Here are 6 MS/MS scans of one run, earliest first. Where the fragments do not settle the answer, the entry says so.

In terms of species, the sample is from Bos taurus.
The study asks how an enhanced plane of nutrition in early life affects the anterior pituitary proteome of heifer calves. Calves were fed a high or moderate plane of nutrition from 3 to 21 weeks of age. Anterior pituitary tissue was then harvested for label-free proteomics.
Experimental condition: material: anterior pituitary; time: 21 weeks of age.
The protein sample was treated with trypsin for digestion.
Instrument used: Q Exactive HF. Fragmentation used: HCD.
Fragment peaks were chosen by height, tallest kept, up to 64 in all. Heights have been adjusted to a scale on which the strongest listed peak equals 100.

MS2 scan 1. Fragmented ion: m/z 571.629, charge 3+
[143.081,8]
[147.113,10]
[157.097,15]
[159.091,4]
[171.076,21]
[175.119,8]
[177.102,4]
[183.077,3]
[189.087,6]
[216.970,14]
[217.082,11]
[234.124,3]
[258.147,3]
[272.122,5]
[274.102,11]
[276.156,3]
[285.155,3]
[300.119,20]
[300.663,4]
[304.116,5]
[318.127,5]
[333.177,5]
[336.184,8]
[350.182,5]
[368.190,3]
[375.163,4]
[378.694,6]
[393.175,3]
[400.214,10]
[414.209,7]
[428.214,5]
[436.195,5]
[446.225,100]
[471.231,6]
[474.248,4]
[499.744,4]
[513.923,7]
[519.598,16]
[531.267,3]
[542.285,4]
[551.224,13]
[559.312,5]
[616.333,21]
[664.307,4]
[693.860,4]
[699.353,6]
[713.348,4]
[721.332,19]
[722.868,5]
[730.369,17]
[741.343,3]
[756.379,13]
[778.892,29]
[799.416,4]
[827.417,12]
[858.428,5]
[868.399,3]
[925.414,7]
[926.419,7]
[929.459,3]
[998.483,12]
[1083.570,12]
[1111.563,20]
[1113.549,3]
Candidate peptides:
* GVP[+15.9949]GFRGPAGANGLP[+15.9949]GEK | 0.70
* other | 0.30
Neutral mass: 1711.865 Da
Fragment assignments: y4 446.23 | y16++ 778.89 | y6 616.33 | int. P[+15.9949]GE 300.12 | y7 730.37 | y16+++ 519.60 | b2 157.10 | y1 147.11 | y9 858.43 | y4-H2O 428.21 | y3 333.18 | y5 559.31 | y12++ 542.29 | y14++ 693.86 | y7-NH3 713.35 | int. P[+15.9949]GFR 474.25 | y2-H2O 258.15 | y10 929.46 | int. P[+15.9949]GFRG 531.27 | int. NGL 285.16 | y2 276.16

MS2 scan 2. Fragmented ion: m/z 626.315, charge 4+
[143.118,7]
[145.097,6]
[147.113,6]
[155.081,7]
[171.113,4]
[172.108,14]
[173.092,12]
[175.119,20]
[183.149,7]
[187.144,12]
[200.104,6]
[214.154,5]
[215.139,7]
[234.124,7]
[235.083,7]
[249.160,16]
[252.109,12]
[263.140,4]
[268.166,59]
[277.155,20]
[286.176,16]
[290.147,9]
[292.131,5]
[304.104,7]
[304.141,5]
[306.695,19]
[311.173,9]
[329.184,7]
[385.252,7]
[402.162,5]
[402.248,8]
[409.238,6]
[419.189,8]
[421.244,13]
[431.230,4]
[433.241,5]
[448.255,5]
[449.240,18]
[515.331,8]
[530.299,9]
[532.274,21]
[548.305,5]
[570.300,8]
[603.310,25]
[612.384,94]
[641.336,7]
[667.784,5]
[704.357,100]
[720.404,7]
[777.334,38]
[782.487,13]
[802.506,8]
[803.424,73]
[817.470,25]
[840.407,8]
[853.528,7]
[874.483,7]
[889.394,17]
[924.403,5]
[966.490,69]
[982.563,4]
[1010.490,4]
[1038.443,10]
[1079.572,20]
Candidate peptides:
* RGWRPNSREDS[+79.9663]VEAGLPLQVR | 0.40
* RGWRPNS[+79.9663]REDSVEAGLPLQVR | 0.35
* other | 0.25
Same sequence; the site is what is uncertain.
Neutral mass: 2501.231 Da
Fragment assignments for the first candidate: y5 612.38 | int. GLP 268.17 | y1 175.12 | y5++ 306.70 | b15++ 889.39 | y7 782.49 | b9++ 570.30 | y4 515.33 | b15-H3PO4++ 840.41 | y3 402.25 | y8 853.53 | y9 982.56

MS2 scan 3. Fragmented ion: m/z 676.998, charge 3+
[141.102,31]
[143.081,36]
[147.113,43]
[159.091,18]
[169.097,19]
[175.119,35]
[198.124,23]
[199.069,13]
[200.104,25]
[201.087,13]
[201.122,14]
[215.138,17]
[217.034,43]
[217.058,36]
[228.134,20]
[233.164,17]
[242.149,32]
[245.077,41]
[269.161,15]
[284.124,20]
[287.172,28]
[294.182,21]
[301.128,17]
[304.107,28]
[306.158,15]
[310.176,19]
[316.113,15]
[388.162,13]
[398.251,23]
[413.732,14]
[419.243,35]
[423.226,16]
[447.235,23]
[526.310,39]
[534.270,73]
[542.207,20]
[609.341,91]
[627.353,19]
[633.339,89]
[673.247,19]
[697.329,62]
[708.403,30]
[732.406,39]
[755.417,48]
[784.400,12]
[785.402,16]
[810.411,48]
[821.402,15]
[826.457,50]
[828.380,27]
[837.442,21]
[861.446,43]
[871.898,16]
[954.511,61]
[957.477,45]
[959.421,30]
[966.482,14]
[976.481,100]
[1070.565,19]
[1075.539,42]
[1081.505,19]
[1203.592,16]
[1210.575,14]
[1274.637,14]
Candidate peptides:
* [+57.0215]-TKPADEEMLFIYSHYK | 0.45
* TK[+57.0215]PADEEMLFIYSHYK | 0.30
* other | 0.25
Same sequence; the site is what is uncertain.
Neutral mass: 2027.972 Da
Fragment assignments for the first candidate: y4 534.27 | y5 697.33 | y6 810.41 | y7 957.48 | y1 147.11 | b8 959.42 | b2 287.17 | b7 828.38 | y3 447.24 | int. PAD 284.12 | b4++ 228.13 | int. PADEE 542.21 | y8 1070.57 | y2 310.18 | int. PADEEM 673.25 | y14++ 871.90 | b2-H2O 269.16 | int. ADE 316.11 | int. YSH 388.16

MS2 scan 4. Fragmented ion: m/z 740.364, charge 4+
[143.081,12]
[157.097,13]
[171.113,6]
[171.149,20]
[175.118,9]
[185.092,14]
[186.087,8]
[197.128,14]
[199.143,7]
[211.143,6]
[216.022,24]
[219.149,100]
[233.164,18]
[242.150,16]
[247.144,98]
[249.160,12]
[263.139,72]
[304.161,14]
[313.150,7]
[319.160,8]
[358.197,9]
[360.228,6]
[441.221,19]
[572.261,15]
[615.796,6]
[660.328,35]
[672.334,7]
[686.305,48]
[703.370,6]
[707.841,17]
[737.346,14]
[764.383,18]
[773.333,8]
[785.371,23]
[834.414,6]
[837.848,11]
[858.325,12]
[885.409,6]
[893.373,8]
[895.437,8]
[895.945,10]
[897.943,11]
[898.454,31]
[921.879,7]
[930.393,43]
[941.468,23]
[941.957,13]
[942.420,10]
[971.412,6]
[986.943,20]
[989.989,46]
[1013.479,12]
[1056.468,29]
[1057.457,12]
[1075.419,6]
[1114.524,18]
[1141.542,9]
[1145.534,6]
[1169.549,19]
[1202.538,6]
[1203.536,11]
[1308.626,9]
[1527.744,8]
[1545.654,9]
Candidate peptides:
* VVGGREN[+0.9840]GGDNLPSPTGSGDRPLPDHIPF | 0.50
* other | 0.50
Neutral mass: 2957.427 Da
Fragment assignments: y2 263.14 | b11 1056.47 | a2 171.15 | b12 1169.55 | y22-H2O++ 1114.52 | b10 942.42 | y17++ 13C 895.95 | y17++ 895.44 | b2 199.14

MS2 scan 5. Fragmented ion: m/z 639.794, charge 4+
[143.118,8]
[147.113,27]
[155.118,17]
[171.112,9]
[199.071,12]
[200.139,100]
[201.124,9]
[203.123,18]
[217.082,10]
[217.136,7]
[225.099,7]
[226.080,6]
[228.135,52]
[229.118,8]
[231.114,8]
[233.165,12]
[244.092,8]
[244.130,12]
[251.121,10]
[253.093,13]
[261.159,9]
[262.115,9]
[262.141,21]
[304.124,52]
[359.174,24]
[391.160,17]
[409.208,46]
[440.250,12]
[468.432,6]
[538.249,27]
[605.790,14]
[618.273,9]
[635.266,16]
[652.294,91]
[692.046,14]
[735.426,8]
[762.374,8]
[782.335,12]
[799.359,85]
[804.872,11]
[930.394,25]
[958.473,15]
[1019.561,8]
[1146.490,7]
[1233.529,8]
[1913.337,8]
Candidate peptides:
* [+57.0215]-AVMVSHYIHDLSSEMFNEFDK | 0.75
* other | 0.25
Neutral mass: 2555.147 Da
Fragment assignments: a2 200.14 | y5 652.29 | y6 799.36 | b2 228.14 | y3 409.21 | y4 538.25 | y1 147.11 | y7 930.39 | b3 359.17 | y2 262.14 | int. VM-CO 203.12 | int. FNE 391.16 | y5-NH3 635.27 | b8 958.47 | b10++ 605.79 | int. HD 253.09 | y6-NH3 782.34 | y2-H2O 244.13 | int. SE-H2O 199.07 | b14-H2O++ 804.87 | int. SE 217.08 | int. LS 201.12 | int. VM 231.11 | y10 1233.53 | int. NE 244.09 | int. DL 229.12 | y9 1146.49 | int. SH 225.10

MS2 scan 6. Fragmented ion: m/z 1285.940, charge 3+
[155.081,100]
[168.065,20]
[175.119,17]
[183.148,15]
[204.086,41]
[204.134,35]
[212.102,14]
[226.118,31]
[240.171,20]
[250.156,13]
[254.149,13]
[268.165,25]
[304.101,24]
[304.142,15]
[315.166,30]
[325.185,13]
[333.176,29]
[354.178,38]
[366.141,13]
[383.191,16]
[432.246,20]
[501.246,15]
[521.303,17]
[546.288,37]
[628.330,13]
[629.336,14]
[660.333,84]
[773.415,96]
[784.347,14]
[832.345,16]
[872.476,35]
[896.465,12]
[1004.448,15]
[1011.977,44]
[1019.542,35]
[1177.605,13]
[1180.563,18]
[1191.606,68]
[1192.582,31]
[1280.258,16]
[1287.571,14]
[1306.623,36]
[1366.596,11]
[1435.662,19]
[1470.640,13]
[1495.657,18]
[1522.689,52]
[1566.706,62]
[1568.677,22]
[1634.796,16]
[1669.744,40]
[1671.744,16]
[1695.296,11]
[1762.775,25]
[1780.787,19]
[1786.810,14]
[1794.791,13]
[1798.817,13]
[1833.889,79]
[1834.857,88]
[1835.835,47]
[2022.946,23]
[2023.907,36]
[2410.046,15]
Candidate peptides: not identified
Neutral mass: 3854.798 Da